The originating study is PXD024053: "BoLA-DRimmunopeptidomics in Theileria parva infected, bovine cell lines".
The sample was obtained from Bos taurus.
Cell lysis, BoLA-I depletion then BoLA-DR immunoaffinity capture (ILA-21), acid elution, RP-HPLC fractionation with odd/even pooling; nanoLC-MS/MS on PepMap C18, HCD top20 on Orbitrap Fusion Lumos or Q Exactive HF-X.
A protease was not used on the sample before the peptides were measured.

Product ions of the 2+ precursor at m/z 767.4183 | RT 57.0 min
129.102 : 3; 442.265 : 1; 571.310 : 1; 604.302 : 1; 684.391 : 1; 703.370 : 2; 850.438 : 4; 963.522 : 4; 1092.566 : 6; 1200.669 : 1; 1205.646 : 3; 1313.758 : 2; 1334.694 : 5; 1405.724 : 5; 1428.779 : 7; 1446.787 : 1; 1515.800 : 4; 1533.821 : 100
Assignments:
1533.821  prec
1428.779  b12
1092.566  y9
1405.724  y12
1334.694  y11
850.438  y7
963.522  y8
1205.646  y10
1313.758  b11
703.370  y6
684.391  b6
604.302  y5
442.265  b4
1200.669  b10
571.310  b5
Rank 1: KAEIELFVNRLDS
Confidence in the match: 0.99
Calculated monoisotopic mass: 1532.8199 Da
Matched intensity: 95%
Cleavages seen: 11 of 12
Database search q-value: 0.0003
From protein: Transmembrane 9 superfamily member (TM9SF2, A0AAA9SD81)
Position in protein: 55-67
Taxon: Bos taurus
Order not shown by the fragments: N9-R10